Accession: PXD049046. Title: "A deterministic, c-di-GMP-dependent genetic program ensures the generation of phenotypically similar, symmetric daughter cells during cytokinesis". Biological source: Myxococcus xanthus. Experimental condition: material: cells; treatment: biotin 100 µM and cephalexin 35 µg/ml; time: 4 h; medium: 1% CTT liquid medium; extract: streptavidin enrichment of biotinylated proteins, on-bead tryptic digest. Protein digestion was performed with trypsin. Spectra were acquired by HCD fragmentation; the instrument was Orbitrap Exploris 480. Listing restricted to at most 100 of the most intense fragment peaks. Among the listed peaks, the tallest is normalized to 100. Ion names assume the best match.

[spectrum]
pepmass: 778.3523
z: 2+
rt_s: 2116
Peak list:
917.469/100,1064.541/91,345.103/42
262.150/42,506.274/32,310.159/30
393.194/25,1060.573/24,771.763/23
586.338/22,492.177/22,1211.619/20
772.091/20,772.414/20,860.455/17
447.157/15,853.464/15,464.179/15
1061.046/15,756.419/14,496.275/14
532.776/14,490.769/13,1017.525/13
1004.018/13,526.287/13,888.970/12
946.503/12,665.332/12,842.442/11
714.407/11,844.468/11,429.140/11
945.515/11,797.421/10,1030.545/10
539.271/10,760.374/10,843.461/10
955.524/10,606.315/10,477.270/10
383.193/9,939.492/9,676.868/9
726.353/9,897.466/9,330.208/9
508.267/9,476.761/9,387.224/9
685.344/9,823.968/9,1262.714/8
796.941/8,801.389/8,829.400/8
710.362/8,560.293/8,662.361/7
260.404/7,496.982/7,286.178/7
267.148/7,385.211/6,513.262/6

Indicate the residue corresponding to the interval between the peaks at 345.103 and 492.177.
Taking the difference yields 147.074, in agreement with phenylalanine (F), residue mass 147.068.

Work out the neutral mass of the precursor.
Subtract 1.00728 from the m/z and multiply the result by 2: 1554.690 Da.

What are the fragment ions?
262.150 → y2 +SR
393.194 → y3 +M
506.274 → y4 +L
860.455 → y5 +K[Biotin]
917.469 → y6 +G
1064.541 → y7 +F
532.776 → y7++
1211.619 → y8 +F
606.315 → y8++
345.103 → b3 +DDN
492.177 → b4 +F
842.442 → y5-H2O
464.179 → a4

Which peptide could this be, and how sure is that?
DDNFFGK[Biotin]LMSR (prob. 90%)

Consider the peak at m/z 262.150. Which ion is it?
Peak at m/z 262.150, assigned y2: the last 2 residues (SR), charge 1+.

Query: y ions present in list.
y2, y3, y4, y5, y6, y7 and y8.

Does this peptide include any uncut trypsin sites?
No missed sites.

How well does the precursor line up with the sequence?
The theoretical m/z is 778.3552, which gives an error of -3.8 ppm.